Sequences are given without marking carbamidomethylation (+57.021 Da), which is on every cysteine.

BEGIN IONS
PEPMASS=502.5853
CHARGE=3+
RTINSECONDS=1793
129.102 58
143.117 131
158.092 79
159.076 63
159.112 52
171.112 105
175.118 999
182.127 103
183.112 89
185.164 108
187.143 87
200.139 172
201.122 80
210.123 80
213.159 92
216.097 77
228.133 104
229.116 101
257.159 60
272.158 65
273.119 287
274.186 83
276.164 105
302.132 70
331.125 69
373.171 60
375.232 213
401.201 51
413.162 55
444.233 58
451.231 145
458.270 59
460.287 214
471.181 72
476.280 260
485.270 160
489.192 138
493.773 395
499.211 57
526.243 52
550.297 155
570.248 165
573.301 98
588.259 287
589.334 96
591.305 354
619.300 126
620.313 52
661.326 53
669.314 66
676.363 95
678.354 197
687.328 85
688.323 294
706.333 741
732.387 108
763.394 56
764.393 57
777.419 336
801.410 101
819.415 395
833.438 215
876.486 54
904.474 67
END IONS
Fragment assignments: 175.12 = y1, 706.33 = y6, 819.42 = y7, 591.31 = y5, 688.32 = y6-H2O, 588.26 = b6, 476.28 = y4, 375.23 = y3, 570.25 = b6-H2O, 451.23 = y8-NH3 2+, 489.19 = b5, 185.16 = VL-CO internal, 276.16 = y2, 801.41 = y7-H2O, 229.12 = LD internal, 573.30 = y5-H2O, 213.16 = VL internal, 183.11 = TV-H2O internal, 687.33 = b7, 201.12 = TV internal, 158.09 = y1-NH3, 216.10 = SQ internal, 471.18 = b5-H2O, 302.13 = SDV internal, 331.13 = QSD internal, 669.31 = b7-H2O, 159.08 = b2, 458.27 = y4-H2O, 401.20 = SDVV internal
Proposed peptide: ASQSDVVLDDTVTR
How sure: 99%
Monoisotopic mass: 1504.7369 Da | Error: -1.9 ppm | Share of listed intensity explained: 57% | Cleavages seen: 10 of 13 | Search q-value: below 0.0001 | Measured neutral mass: 1504.734 Da | Order not shown by the fragments: A1-S2, Q3-D5

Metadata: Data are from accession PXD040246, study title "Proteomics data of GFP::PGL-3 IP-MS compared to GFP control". The analysed material came from Caenorhabditis elegans. Sample details: material: embryos; treatment: heat stress (26 °C); extract: GFP-Trap immunoprecipitation. Digestion of the proteins employed trypsin. MS/MS on Orbitrap Exploris 480, fragmentation by HCD.